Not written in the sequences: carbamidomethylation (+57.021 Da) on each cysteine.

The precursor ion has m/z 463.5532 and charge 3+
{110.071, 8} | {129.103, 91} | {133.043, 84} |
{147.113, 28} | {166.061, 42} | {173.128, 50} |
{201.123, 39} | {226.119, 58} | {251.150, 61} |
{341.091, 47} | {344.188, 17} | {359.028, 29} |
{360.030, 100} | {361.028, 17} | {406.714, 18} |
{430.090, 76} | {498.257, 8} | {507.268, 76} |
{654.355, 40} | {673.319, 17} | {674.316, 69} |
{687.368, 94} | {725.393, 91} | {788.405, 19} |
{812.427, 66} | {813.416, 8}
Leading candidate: QSCPQTPDKAEK - 85%
Explained intensity: 32%; Measured neutral mass: 1387.638 Da; Order taken from the database: Q1-C3, P4-T6, P7-E11
Fragment assignments:
- y(1)-H2O, 129.103
- Imm-C(cam), 133.043
- y(1), 147.113
- y(6)^2+, 344.188
- y(9)-H2O^2+, 498.257
- y(9)^2+, 507.268
- y(6), 687.368

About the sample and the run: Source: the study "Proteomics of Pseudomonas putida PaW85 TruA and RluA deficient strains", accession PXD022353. Source organism: Pseudomonas putida KT2440. Experimental condition: strain: PaW85 (KT2440 isogenic); material: whole cells; genotype: wild type; medium: M9 glucose + casamino acids; time: mid-log phase. Enzymatic digestion was performed using trypsin. Instrument used: LTQ Orbitrap XL.